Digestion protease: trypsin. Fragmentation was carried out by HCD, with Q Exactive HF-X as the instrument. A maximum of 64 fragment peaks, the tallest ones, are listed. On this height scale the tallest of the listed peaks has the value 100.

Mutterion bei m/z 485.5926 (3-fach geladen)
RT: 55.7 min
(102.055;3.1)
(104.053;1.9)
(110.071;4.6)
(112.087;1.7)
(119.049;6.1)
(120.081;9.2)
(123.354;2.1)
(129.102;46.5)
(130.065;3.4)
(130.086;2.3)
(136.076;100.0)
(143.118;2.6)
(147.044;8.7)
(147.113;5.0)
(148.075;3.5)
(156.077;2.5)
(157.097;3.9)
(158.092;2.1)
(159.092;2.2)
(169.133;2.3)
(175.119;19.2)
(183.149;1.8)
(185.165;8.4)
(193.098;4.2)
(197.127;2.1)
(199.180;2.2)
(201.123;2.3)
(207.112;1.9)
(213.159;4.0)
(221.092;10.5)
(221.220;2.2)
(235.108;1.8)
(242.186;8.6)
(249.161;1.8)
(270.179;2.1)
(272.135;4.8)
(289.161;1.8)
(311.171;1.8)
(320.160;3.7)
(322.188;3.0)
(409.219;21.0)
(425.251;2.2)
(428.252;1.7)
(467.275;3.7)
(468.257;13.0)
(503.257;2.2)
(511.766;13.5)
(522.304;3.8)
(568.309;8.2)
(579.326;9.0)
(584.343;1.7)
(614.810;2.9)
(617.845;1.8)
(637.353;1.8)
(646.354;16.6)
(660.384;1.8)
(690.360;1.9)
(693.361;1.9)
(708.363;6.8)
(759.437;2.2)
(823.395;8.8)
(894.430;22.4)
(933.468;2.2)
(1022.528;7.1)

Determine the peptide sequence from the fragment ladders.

The 3+ precursor ion, m/z 485.5926, has neutral mass 1453.756 Da.

Here is the y series, read from the C-terminus and starting from water plus a proton (19.018):
y1 175.119: +156.101 = R
y2 322.188: +147.069 = F
y3 409.219: +87.031 = S
y4 522.304: +113.085 = L/I
y5 579.326: +57.022 = G
y6 708.363: +129.037 = E
y7 823.395: +115.032 = D
y8 894.430: +71.035 = A
y9 1022.528: +128.098 = K
What is left from the last y ion to MH+: 432.24 = a gap that this step does not resolve

b ladder as read from the N-terminus, with a proton (1.007) as the base:
b2 221.092: +220.085 = a gap that may be G + Y (this step gives no order)
b3 320.160: +99.068 = V
b ion 933.468: +613.308 = a gap that this step does not resolve

Given the precursor mass, the b ion at 320.160 and the y ion at 1022.528 break bonds that are 113.08 apart: L/I

Reading, N- to C-terminus: [220.085]VLKADEGLSFR (unresolved stretches are given as masses). Any L could be I.

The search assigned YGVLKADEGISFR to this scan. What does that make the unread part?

- YG: calculated 220.085, observed 220.085
Calculated mass 1453.757 Da; observed 1453.756 Da.

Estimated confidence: 0.99
Ion assignments:
102.055	immonium E
112.087	immonium R-NH3
120.081	immonium F
129.102	int(GV-CO)
136.076	immonium Y
157.097	int(GV)
158.092	y1-NH3
175.119	y1
185.165	int(VL-CO)
193.098	a2
201.123	int(IS)
207.112	int(SF-CO)
213.159	int(VL)
221.092	b2
235.108	int(SF)
242.186	int(LK)
270.179	int(GVL)
320.160	b3
322.188	y2
409.219	y3
428.252	int(LKAD)
503.257	y9-NH3++
511.766	y9++
522.304	y4
568.309	y10++
579.326	y5
617.845	y11++
637.353	y12-H2O++
646.354	y12++
690.360	y6-H2O
708.363	y6
823.395	y7
894.430	y8
933.468	b9
1022.528	y9